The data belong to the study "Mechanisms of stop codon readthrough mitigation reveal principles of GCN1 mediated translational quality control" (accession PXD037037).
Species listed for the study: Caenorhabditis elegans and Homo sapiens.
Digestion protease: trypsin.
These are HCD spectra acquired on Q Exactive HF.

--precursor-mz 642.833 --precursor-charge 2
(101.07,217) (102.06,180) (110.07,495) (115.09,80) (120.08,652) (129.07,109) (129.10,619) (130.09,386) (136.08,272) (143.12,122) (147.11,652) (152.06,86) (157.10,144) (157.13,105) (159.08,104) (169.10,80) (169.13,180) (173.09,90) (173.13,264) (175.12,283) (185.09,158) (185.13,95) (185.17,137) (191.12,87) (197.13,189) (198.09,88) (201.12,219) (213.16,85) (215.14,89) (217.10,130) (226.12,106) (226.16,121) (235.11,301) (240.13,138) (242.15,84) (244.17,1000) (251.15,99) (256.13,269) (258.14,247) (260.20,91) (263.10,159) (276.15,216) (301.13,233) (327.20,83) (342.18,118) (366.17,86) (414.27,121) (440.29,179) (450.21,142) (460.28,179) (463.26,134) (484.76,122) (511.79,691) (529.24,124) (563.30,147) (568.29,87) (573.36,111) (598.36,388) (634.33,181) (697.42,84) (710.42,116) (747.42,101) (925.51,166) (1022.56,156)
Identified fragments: 511.79 -> y9++; 120.08 -> imm. F; 147.11 -> y1+; 129.10 -> y1-H2O+; 110.07 -> imm. H; 130.09 -> y1-NH3+; 235.11 -> a2+; 258.14 -> y2-H2O+; 101.07 -> imm. Q; 276.15 -> y2+; 634.33 -> int(PSQHIA); 102.06 -> imm. E; 460.28 -> y4+; 925.51 -> y8+; 263.10 -> b2+; 1022.56 -> y9+; 563.30 -> int(PSQHI); 450.21 -> int(PSQH); 463.26 -> y8++; 710.42 -> y6+; 573.36 -> y5+
Ranked matches:
1. FDPSQHIAIEK, 99%
Mods: none
Chemical formula: C58H89N15O18
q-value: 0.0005
Protein: Secreted protein (C43G2.3, Q94173)
Location: 142-152
Protein's organism: Caenorhabditis elegans